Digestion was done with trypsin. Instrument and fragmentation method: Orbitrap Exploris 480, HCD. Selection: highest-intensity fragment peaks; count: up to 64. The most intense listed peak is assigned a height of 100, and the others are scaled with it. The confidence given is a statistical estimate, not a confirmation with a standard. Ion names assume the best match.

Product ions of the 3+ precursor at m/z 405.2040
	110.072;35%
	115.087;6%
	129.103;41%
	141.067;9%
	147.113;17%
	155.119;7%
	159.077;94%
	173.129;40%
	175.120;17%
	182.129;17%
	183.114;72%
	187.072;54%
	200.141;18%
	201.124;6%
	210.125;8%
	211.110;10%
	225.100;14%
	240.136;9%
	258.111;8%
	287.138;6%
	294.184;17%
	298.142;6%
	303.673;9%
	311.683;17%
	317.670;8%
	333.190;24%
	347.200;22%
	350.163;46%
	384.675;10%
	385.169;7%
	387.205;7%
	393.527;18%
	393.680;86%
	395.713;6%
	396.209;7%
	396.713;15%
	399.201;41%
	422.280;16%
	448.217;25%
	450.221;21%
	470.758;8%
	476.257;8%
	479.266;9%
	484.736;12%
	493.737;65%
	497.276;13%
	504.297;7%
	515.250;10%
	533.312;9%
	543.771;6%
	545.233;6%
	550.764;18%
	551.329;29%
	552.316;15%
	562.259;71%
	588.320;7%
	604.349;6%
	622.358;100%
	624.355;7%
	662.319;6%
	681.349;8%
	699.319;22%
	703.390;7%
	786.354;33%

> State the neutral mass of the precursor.
1212.590 Da = 3 × (m/z − 1.00728).

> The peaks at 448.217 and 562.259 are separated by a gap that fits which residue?
The gap comes to 114.042. The residue that fits is asparagine (N), residue mass 114.043.

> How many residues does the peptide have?
Its length is 11 residues.

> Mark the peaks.
immonium H (110.072) | internal SA-H2O (141.067) | internal SA (159.077) | internal SL-CO (173.129) | y1 (175.120) | internal SL-H2O (183.114) | a2 (200.141) | internal SL (201.124) | b2-H2O (210.125) | b2-NH3 (211.110) | internal SH (225.100) | b3-NH3 (298.142) | b6-H2O^2+ (317.670) | y3 (333.190) | y6^2+ (350.163) | y7-H2O^2+ (384.675) | y7-NH3^2+ (385.169) | y7^2+ (393.680) | precursor-H2O^3+ (399.201) | y4 (448.217) | y8^2+ (450.221) | y9-H2O^2+ (484.736) | y9^2+ (493.737) | b5-H2O (497.276) | y5-NH3 (545.233) | y5 (562.259) | y6 (699.319) | y7 (786.354)

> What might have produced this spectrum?
QVSLSHNDSAR
Confidence in the match: secure
Probably co-isolated: DAAEKFK, 2+, precursor 404.72. Ions: y1 (147.113) | b2 (187.072) | b3 (258.111) | y2 (294.184) | y3 (422.280) | b5 (515.250) | y5 (622.358) | b6 (662.319)